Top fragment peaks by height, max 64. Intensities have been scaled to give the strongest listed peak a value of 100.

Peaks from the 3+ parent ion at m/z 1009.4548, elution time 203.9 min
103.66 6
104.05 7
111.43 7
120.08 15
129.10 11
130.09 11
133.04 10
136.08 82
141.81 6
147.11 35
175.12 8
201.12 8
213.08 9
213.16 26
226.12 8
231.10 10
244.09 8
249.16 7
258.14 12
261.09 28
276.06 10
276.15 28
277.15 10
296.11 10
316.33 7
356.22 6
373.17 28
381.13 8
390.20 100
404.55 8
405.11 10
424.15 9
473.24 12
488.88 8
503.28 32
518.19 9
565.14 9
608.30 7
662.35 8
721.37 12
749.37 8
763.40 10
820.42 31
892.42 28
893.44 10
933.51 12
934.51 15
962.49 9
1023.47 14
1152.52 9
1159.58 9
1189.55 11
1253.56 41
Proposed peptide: LVMEYLAIC(+57.02)DEC(+57.02)YITEMEM(+15.99)LLNEK (0.90); else LVMEYLAIC(+57.02)DEC(+57.02)YITEM(+15.99)EMLLNEK (0.05)
The doubt is over which residue is modified.
Chemical formula: C130H208N28O44S5
Explained intensity: 74%
Bonds covered: 12 of 23
Protein match: Glycine--tRNA ligase (GARS1, P41250)
Taxon: Homo sapiens
Measured neutral mass: 3025.343 Da
Stretches of unproven order: L1-V2, M3-E4, Y5-A7, C9-I14, M17-E18, M19-L20
Peak assignments (first sequence): {"104.05": "Imm-M", "129.10": "y1-H2O", "130.09": "y1-NH3", "133.04": "Imm-C(cam)", "136.08": "Imm-Y", "147.11": "y1", "213.08": "TE-H2O internal", "213.16": "b2", "231.10": "TE internal", "244.09": "NE internal", "249.16": "YL-CO internal", "258.14": "y2-H2O", "261.09": "ME internal", "276.06": "C(+57.02)D internal", "276.15": "y2", "277.15": "YL internal", "373.17": "y3-NH3", "390.20": "y3", "405.11": "C(+57.02)DE internal", "424.15": "MEY internal", "473.24": "b4", "503.28": "y4", "518.19": "IC(+57.02)DE internal", "565.14": "C(+57.02)DEC(+57.02) internal", "763.40": "y6", "820.42": "b7", "933.51": "b8", "1023.47": "y8", "1152.52": "y9", "1253.56": "y10"}

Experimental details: Sample: Homo sapiens. The sample: material: prostate tissue, FFPE radical prostatectomy; method: Super-SILAC spike-in standard, Q Exactive; extract: whole cell protein extract, FASP digest, SAX fractionation. Digested with trypsin. The experiment used HCD for fragmentation.